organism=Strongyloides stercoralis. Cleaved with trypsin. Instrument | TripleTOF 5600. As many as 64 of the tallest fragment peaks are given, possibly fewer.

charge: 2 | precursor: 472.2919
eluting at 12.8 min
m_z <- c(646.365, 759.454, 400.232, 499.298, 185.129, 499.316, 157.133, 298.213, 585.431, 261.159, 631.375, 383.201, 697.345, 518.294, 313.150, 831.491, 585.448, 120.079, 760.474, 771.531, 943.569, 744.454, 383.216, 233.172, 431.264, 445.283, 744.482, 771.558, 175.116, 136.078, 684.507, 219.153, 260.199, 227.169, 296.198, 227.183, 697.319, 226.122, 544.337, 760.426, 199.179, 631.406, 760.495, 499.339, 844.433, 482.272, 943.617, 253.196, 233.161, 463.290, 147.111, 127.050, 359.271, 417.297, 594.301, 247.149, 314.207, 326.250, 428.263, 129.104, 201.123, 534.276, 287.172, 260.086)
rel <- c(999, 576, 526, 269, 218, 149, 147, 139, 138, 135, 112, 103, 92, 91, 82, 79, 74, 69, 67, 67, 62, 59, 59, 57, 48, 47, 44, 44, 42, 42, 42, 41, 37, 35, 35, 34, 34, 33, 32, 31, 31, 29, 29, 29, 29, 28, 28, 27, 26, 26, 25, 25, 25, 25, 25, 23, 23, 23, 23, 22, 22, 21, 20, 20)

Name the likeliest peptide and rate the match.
{"ALLFVPQR": "99%"}

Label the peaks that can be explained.
175.12: y1 | 400.23: y3 | 499.30: y4 | 646.37: y5 | 759.45: y6 | 185.13: b2 | 298.21: b3 | 445.28: b4 | 383.20: y3-NH3 | 482.27: y4-NH3 | 428.26: y7-NH3²⁺ | 157.13: a2 | 463.29: precursor-H2O²⁺ | 943.57: precursor | 261.16: int. LF | 120.08: imm(F)

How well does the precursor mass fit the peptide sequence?
From the calculated m/z, 472.2898, an error of +4.4 ppm follows.